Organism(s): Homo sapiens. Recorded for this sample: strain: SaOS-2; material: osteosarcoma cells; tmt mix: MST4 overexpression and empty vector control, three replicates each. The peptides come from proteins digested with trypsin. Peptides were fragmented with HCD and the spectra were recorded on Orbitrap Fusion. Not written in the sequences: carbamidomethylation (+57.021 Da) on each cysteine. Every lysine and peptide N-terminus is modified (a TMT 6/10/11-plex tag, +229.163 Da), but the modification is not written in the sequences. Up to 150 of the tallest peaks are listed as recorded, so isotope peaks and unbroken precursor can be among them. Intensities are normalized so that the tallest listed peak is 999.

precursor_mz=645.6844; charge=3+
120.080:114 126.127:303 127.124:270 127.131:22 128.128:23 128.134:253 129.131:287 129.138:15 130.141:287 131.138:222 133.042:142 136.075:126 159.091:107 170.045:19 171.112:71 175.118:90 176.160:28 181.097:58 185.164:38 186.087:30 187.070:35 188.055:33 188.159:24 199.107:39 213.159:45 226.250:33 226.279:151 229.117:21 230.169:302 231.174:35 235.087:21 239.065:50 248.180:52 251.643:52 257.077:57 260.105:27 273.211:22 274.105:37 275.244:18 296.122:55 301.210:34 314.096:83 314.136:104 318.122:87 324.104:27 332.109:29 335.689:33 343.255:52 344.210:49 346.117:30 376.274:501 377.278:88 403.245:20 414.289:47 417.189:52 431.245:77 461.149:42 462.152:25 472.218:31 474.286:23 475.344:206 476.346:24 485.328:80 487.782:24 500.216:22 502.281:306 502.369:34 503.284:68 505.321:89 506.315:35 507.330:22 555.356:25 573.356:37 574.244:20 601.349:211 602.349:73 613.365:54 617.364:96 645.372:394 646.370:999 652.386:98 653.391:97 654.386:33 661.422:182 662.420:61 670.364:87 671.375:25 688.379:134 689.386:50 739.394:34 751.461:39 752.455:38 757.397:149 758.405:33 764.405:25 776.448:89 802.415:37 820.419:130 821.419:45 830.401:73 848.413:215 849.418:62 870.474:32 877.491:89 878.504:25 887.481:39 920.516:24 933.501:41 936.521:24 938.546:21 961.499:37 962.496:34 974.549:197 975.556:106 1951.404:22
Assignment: NSAVSCIPTDWVK (99%)
PTMs: only the fixed ones
Calculated monoisotopic mass: 1934.0337 Da
Intensity explained: 58%
Backbone bonds with an ion: 12 of 12
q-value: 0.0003
Protein match: DNA mismatch repair protein Msh3 (MSH3, P20585)
Organism: Homo sapiens
Precursor neutral mass: 1934.031 Da
Order not fixed by the main ion series: none
Fragment assignments:
y1 376.274
y2 475.344
y3 661.422
y4 776.448
y5 877.491
y6 974.549
y6++ 487.782
b1 344.210
b2 431.245
b3 502.281
b4 601.349
b5 688.379
b6 848.413
b7 961.499
b5-H2O 670.364
b6-H2O 830.401
a2 403.245
a3 474.286
a4 573.356
a6 820.419
a7 933.501
int. AV 171.112
int. PT-H2O 181.097
int. PT 199.107
int. PTD-H2O 296.122
int. PTD 314.136
int. CIPT 472.218
int. PTDW 500.216
imm. C(cam) 133.042
imm. W 159.091
tag ion 230.169
tag reporter 126.127
tag reporter 127.124
tag reporter 127.131
tag reporter 128.128
tag reporter 128.134
tag reporter 129.131
tag reporter 129.138
tag reporter 130.141
tag reporter 131.138
tag ion isotope 231.174
y1 isotope 377.278
y2 isotope 476.346
b3 isotope 503.284
b4 isotope 602.349
y3 isotope 662.420
b5 isotope 689.386
a6 isotope 821.419
b6 isotope 849.418
b7 isotope 962.496
y6 isotope 975.556